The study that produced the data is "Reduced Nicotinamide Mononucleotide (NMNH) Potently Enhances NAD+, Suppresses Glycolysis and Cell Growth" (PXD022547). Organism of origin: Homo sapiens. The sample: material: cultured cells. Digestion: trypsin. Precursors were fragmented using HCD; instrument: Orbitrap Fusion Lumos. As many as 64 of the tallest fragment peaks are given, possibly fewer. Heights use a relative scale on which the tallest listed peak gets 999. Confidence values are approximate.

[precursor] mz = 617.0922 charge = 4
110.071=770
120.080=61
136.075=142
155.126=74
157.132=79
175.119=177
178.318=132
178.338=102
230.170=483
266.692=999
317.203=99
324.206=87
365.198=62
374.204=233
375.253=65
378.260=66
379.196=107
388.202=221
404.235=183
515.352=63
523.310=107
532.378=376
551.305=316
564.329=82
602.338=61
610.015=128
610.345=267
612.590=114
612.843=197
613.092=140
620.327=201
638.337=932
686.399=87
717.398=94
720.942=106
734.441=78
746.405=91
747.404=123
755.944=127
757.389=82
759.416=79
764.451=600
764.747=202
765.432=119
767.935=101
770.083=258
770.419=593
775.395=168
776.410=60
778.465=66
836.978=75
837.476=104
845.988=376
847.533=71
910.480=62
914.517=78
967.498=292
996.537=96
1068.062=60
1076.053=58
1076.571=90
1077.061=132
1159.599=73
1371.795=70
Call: [TMT6plex]-SSFSHYSGLK[TMT6plex]HEDK[TMT6plex]R
Assignment confidence: 0.99
Alternative assignments: none in contention
Mods: a TMT 6/10/11-plex tag on the N-terminus, a TMT 6/10/11-plex tag on K10 and a TMT 6/10/11-plex tag on K14; Molecular formula: C101[13C]12H176N27[15N]3O31; Bond coverage: 10 of 14; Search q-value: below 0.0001; Protein: SERPINE1 mRNA-binding protein 1 (SERBP1, Q8NC51); Position in protein: 202-216
What each peak is: {"immonium H": 110.071, "immonium F": 120.080, "immonium Y": 136.075, "y(1)": 175.119, "intact tag": 230.170, "y(2)^2": 266.692, "b(1)": 317.203, "y(3)^2": 324.206, "b(5)-H2O^2": 379.196, "b(5)^2": 388.202, "b(2)": 404.235, "y(2)-NH3": 515.352, "a(3)": 523.310, "y(2)": 532.378, "b(3)": 551.305, "y(10)^3": 564.329, "internal EDK[TMT6plex]": 602.338, "y(11)^3": 610.015, "a(4)": 610.345, "p-H2O^4": 612.590, "p-NH3^4": 612.843, "p-NH3^4 13C": 613.092, "b(4)-H2O": 620.327, "b(4)": 638.337, "y(8)^2": 720.942, "a(5)": 747.404, "y(9)-NH3^2": 755.944, "b(5)-H2O": 757.389, "y(4)-NH3": 759.416, "y(9)^2": 764.451, "b(5)": 775.395, "y(10)-H2O^2": 836.978, "y(10)-NH3^2": 837.476, "y(10)^2": 845.988, "y(11)^2": 914.517, "b(13)^2": 967.498}